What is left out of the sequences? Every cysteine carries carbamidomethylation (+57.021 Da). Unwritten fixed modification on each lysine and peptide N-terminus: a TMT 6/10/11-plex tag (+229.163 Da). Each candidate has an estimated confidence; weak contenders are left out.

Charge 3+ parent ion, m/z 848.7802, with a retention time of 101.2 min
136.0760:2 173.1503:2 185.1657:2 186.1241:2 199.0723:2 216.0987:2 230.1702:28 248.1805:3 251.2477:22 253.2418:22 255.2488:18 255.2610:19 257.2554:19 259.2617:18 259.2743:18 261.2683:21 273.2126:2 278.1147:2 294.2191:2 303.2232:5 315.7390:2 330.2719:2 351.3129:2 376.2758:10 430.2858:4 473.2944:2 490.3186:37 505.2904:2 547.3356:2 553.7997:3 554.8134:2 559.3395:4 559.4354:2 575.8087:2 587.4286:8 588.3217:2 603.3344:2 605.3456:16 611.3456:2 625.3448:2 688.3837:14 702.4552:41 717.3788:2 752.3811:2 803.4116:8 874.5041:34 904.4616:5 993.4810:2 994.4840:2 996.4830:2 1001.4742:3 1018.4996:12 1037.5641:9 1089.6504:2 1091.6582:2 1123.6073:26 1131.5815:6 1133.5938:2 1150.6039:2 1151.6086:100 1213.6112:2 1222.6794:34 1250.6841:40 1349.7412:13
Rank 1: KN[Deamidated]GDYNVVINTDM[Oxidation]N[Deamidated]NK - 0.98
PTMs: deamidation on N2, oxidation on M13 and deamidation on N14 | Elemental formula: C100[13C]12H181N24[15N]3O37S | Mass error: +1.6 ppm | Intensity explained: 67% | Taxon: Mytilus galloprovincialis | Neutral mass: 2543.319 Da | Residues whose order the peaks leave open: G3-D4, I9-D12
Fragment assignments:
| m/z | ion |
|---|---|
| 136.08 | Imm-Y |
| 216.10 | internal-NT |
| 230.17 | tag ion |
| 278.11 | internal-YN |
| 294.22 | b1++ |
| 376.28 | y1 |
| 473.29 | y2-NH3 |
| 490.32 | y2 |
| 559.44 | a1 |
| 587.43 | b1 |
| 588.32 | y3-NH3 |
| 605.35 | y3 |
| 688.38 | y4-CH4SO |
| 702.46 | b2 |
| 752.38 | y4 |
| 803.41 | y5-CH4SO |
| 874.50 | b4 |
| 904.46 | y6-CH4SO |
| 1018.50 | y7-CH4SO |
| 1037.56 | b5 |
| 1123.61 | a6 |
| 1131.58 | y8-CH4SO |
| 1133.59 | b6-H2O |
| 1151.61 | b6 |
| 1222.68 | a7 |
| 1250.68 | b7 |
| 1349.74 | b8 |

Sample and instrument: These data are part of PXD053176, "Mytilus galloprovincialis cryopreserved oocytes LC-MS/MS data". The sample is from Mytilus galloprovincialis. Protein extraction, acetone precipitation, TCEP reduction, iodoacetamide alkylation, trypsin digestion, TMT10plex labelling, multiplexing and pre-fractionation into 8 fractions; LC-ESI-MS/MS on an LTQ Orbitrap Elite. Conditions of this sample: material: oocytes; multiplexed conditions: seawater control, DMSO 1.5 M, ethylene glycol 1.5 M, each cryoprotectant with flash freezing or monitored slow freezing; fraction: 4. Peptides were produced with trypsin as the protease. The spectra were recorded on LTQ Orbitrap Elite.